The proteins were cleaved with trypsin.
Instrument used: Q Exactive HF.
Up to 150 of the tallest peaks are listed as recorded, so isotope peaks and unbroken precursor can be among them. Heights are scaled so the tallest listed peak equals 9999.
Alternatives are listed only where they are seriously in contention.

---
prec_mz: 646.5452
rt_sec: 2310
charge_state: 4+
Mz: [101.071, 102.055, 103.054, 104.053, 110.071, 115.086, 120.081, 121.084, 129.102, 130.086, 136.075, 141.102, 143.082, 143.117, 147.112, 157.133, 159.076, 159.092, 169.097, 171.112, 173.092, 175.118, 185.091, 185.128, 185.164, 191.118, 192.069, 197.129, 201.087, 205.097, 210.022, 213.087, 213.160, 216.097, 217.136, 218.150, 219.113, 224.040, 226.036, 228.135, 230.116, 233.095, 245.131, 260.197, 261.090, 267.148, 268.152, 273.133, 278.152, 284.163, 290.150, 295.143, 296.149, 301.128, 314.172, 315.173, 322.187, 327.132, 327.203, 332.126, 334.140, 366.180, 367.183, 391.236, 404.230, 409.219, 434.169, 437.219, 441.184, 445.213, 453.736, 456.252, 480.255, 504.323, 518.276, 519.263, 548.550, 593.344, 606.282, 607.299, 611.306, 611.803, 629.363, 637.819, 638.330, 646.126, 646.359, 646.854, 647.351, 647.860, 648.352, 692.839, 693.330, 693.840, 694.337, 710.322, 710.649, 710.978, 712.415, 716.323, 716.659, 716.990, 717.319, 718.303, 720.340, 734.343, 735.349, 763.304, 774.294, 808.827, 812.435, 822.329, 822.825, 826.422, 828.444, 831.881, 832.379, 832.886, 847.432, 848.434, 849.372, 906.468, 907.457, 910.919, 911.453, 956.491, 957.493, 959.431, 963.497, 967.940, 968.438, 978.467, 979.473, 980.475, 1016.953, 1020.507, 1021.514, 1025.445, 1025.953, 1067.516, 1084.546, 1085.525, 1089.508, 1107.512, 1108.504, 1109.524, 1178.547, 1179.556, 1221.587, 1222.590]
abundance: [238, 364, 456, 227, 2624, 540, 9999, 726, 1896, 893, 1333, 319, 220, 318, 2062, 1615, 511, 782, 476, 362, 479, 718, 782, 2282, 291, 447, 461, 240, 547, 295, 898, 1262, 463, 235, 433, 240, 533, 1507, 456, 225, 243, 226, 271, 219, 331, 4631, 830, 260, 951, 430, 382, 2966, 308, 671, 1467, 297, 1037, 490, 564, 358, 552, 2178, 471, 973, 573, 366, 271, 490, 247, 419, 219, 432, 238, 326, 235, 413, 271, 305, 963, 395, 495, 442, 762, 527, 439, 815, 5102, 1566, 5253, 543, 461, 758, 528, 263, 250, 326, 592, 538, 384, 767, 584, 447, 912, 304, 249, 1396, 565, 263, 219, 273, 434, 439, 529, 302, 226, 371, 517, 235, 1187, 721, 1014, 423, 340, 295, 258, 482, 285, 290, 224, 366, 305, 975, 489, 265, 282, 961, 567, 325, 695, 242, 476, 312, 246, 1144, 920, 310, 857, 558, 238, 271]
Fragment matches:
- 147.112: y1 +K
- 278.152: y2 +M
- 391.236: y3 +L
- 504.323: y4 +I
- 712.415: y6 +AH
- 956.491: y8 +ED
- 1084.546: y9 +Q
- 1221.587: y10 +H
- 611.306: y10^2+
- 692.839: y11^2+ +Y
- 831.881: y13^2+ +YD
- 910.919: y15^2+ +GT
- 967.940: y16^2+ +N
- 1025.445: y17^2+ +D
- 716.323: y18^3+ +P
- 295.143: b2 +FF
- 366.180: b3 +A
- 437.219: b4 +A
- 129.102: y1-18
- 130.086: y1-17
- 1067.516: y9-17
- 959.431: y16-17^2+
- 1016.953: y17-17^2+
- 267.148: a2
- 115.086: internal AA-28
- 141.102: internal AP-28
- 143.082: internal AA
- 159.076: internal GT
- 169.097: internal AP
- 185.091: internal PD-28
- 191.118: internal FA-28
- 213.087: internal PD
- 217.136: internal LM-28
- 219.113: internal FA
- 245.131: internal LM
- 273.133: internal YH-28
- 290.150: internal FAA
- 301.128: internal YH
- 322.187: internal AHI
- 327.132: internal PDN
- 101.071: Q immonium
- 102.055: E immonium
- 104.053: M immonium
- 110.071: H immonium
- 120.081: F immonium
- 136.075: Y immonium
- 121.084: F immonium iso1
- 268.152: a2 iso1
- 296.149: b2 iso1
- 367.183: b3 iso1
- 611.803: y10^2+ iso1
- 716.659: y18^3+ iso1
- 716.990: y18^3+ iso2
- 717.319: y18^3+ iso3
- 832.379: y13^2+ iso1
- 832.886: y13^2+ iso2
- 957.493: y8 iso1
- 968.438: y16^2+ iso1
- 1025.953: y17^2+ iso1
- 1222.590: y10 iso1
Call: FFAAPDNGTYDYHQEDAHILMK (0.99)
Formula: C117H163N29O36S
Calculated monoisotopic mass: 2582.1536 Da
Precursor mass error: -0.7 ppm
Share of listed intensity explained: 48%
Backbone bonds with an ion: 16 of 21
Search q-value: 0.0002
Neutral mass: 2582.152 Da
Order not fixed by the main ion series: G8-T9, Y10-D11, E15-D16, A17-H18
Probable second peptide in the scan: IAEMIQSDWAK (2+), giving b2 185.128, y2 218.150, b3 314.172, y3 404.230, b4 445.213, y6 734.343, y7 847.432, y8 978.467, y9 1107.512, y10 1178.547